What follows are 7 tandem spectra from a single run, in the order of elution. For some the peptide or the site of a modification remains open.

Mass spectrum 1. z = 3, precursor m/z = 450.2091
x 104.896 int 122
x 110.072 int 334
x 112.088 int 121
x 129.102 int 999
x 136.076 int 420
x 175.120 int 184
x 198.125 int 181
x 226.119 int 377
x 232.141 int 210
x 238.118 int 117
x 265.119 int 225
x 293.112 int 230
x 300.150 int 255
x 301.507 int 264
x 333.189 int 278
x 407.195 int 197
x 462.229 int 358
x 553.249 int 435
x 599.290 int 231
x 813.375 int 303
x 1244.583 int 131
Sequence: no reliable match

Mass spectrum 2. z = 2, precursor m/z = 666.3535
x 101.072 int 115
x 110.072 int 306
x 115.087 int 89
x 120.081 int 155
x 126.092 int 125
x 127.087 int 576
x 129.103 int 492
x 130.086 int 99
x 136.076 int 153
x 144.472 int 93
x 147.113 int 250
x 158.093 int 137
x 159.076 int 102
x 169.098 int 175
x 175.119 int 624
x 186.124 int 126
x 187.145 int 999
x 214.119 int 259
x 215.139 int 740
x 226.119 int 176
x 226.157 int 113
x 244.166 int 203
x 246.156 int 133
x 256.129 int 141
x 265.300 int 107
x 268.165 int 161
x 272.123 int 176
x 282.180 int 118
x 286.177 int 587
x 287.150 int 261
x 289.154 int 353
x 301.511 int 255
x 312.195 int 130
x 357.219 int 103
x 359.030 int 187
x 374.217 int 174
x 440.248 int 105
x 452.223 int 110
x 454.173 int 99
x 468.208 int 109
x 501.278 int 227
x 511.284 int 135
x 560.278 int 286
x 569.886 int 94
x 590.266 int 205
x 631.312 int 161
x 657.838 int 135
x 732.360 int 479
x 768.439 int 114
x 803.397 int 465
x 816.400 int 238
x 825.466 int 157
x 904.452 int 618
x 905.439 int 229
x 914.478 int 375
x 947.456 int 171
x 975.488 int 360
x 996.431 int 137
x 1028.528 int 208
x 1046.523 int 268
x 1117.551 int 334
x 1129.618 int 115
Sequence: unidentified

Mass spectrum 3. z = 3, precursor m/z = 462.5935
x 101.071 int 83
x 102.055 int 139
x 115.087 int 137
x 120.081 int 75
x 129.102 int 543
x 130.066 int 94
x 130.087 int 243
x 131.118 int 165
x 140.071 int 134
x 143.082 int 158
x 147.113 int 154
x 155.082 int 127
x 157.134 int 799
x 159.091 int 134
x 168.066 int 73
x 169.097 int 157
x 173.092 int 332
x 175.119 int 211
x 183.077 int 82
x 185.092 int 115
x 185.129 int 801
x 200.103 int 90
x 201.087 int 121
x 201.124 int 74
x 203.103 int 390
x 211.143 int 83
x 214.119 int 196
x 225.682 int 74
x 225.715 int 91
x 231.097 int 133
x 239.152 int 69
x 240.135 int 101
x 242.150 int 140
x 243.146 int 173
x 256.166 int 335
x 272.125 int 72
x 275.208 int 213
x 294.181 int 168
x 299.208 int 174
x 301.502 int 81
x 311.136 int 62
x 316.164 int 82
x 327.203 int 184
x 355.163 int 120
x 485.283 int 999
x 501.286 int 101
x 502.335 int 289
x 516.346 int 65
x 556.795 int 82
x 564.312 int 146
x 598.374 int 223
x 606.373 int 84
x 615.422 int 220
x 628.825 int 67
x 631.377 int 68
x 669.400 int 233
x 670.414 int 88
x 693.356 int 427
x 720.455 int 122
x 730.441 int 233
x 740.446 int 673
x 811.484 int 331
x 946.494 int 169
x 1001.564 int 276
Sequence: no reliable match

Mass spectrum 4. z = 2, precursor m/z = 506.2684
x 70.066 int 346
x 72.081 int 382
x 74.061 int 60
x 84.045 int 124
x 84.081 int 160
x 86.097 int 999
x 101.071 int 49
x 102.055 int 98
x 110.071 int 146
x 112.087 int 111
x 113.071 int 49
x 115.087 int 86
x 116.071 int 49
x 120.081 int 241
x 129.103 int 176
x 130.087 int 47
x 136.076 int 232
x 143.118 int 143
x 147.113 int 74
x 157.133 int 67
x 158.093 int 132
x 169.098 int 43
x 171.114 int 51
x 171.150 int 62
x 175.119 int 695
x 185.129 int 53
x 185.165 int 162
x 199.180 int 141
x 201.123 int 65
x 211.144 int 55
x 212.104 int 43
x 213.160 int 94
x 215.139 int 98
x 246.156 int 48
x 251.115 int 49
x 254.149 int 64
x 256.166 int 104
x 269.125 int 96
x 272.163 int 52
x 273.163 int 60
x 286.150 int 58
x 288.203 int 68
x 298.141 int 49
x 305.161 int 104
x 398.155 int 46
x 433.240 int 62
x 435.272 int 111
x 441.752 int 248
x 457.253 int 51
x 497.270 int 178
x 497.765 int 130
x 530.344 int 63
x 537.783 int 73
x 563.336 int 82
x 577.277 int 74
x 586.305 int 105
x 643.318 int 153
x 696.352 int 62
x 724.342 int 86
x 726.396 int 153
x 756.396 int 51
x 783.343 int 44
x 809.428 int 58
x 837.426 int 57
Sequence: ERYQFLR (0.85)
Bonds covered: 6 of 6
Peak annotations:
- 86.097: imm L/I
- 175.119: y1
- 441.752: y6^2
- 120.081: imm F
- 136.076: imm Y
- 497.270: prec-H2O^2
- 726.396: y5
- 158.093: y1-NH3
- 497.765: prec-NH3^2
- 84.045: imm E-H2O
- 435.272: y3
- 112.087: imm R-NH3
- 102.055: a1
- 269.125: b2-NH3
- 724.342: b5
- 563.336: y4
- 577.277: b4
- 288.203: y2
- 433.240: y6-NH3^2
- 696.352: a5
- 809.428: a6
- 286.150: b2
- 837.426: b6
- 101.071: imm Q

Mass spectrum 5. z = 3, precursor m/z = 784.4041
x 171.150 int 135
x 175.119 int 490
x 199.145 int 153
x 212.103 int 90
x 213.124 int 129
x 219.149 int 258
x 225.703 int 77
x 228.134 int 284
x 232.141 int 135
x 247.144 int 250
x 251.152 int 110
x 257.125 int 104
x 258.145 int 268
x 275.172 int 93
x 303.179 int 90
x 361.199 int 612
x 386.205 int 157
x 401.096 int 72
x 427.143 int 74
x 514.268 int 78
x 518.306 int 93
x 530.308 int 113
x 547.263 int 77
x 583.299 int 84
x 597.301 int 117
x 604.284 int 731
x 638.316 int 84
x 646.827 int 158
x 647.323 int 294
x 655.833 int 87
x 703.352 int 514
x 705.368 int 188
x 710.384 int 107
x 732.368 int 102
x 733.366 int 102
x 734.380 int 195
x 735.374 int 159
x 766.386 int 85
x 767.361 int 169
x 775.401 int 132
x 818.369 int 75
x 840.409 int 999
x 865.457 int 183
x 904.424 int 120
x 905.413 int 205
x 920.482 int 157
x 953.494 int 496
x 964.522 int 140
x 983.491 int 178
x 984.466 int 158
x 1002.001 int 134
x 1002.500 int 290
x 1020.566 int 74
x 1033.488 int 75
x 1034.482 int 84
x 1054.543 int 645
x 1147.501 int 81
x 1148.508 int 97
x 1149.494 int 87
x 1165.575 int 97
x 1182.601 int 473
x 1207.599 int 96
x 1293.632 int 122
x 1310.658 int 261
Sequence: no peptide assigned

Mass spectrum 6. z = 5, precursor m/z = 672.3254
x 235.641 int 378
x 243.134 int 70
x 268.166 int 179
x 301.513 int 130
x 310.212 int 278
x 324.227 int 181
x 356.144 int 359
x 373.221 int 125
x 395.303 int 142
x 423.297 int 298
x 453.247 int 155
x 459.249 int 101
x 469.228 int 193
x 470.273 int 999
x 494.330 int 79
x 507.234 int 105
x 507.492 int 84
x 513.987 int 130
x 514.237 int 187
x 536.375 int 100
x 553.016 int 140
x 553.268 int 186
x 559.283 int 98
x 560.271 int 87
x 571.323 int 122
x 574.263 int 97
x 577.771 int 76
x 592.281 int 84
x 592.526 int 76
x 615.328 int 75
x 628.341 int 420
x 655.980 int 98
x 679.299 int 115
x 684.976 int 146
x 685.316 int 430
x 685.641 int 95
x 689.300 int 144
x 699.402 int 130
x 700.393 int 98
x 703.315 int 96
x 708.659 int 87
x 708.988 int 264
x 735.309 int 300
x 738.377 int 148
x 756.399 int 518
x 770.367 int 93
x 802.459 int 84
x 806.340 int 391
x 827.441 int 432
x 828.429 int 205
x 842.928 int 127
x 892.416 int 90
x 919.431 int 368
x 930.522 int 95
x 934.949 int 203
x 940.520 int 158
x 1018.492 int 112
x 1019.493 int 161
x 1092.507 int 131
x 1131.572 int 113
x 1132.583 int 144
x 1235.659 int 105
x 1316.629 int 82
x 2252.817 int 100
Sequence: no reliable match

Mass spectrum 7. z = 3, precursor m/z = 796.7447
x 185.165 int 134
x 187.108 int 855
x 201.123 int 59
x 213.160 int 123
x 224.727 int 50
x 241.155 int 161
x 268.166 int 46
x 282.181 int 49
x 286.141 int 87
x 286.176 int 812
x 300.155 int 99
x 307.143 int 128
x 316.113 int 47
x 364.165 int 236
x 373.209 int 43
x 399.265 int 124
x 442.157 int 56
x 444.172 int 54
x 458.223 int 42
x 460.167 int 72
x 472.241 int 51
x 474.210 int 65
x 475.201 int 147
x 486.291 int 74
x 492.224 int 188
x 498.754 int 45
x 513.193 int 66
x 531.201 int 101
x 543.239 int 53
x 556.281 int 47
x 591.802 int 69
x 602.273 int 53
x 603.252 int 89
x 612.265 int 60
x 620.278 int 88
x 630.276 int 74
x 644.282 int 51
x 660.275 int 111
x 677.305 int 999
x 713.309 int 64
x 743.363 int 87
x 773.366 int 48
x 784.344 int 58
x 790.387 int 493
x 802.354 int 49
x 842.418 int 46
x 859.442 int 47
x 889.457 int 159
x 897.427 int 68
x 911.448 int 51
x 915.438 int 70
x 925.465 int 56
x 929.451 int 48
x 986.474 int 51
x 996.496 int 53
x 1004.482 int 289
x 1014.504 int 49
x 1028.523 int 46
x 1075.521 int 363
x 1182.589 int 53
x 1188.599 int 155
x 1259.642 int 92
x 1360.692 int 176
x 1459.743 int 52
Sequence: VC[Carbamidomethyl]PQIYAPVTLTADGVWEGRR (0.55)
Peak annotations:
- 1360.692: y12
- 1259.642: y11
- 743.363: b6-H2O
- 1459.743: y13
- 911.448: b8-H2O
- 929.451: b8
- 859.442: y7
- 1028.523: b9
- 842.418: y7-NH3

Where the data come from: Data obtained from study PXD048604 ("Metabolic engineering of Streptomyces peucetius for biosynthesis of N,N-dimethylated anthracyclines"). The analysed material came from Streptomyces peucetius subsp. caesius. The industrial Streptomyces peucetius strain G001 was engineered with aclarubicin and rhodomycin pathway genes and a dnrS deletion to produce N,N-dimethylated anthracyclines. Label-free quantitative proteomics of the engineered strain MAG304, grown in E1 medium and harvested after 2, 3 or 4 days, was used to check whether the P450 DoxA is abundant enough. The digestion used trypsin. The mass spectrometer used was Q Exactive HF, with HCD as the fragmentation method.